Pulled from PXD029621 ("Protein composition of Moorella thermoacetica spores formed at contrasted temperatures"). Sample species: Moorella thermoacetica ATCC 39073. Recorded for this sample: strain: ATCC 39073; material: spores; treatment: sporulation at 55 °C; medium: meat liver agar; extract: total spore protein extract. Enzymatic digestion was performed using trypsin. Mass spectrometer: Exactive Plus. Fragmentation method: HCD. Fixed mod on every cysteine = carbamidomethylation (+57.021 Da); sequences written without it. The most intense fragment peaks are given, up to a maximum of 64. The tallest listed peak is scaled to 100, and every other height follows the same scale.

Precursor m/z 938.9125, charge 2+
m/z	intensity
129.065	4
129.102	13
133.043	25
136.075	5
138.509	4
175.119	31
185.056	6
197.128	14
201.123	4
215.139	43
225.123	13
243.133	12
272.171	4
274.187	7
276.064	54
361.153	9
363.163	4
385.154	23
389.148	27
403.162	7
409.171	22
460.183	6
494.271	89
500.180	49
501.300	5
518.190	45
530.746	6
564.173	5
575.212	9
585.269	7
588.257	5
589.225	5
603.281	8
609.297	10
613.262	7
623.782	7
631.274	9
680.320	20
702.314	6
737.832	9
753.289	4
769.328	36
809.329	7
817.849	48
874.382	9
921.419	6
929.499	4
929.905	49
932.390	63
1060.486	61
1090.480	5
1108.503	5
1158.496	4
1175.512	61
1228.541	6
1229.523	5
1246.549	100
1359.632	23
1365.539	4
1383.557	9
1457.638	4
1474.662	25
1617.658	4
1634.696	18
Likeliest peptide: EICDIADKYCDGYVR - 99%
PTMs: only the fixed ones | Chemical formula: C79H121N21O28S2 | Theoretical neutral mass: 1875.8131 Da | Share of listed intensity explained: 89% | Bond coverage: 13 of 14 | Stretches of unproven order: G12-Y13
Assigned peaks:
1246.549  y10
494.271  y4
932.390  y7
1175.512  y9
1060.486  y8
276.064  CD internal
500.180  b4-H2O
929.905  precursor-H2O++
817.849  y13++
518.190  b4
215.139  a2
769.328  y6
175.119  y1
389.148  ICD internal
133.043  C(cam) immonium
1474.662  y12
385.154  b3-H2O
1359.632  y11
680.320  y11++
1634.696  y13
225.123  b2-H2O
243.133  b2
609.297  y5
631.274  b5
737.832  y12++
1383.557  b11
874.382  y14++
603.281  a5
809.329  y13-NH3++
403.162  b3
613.262  b5-H2O
623.782  y10++
274.187  y2
530.746  y8++
460.183  CDIA internal
1228.541  y10-H2O
702.314  b6
1108.503  b9
136.075  Y immonium
1229.523  y10-NH3
588.257  y9++
1090.480  b9-H2O
1158.496  y9-NH3
1365.539  b11-H2O
1457.638  y12-NH3
1617.658  y13-NH3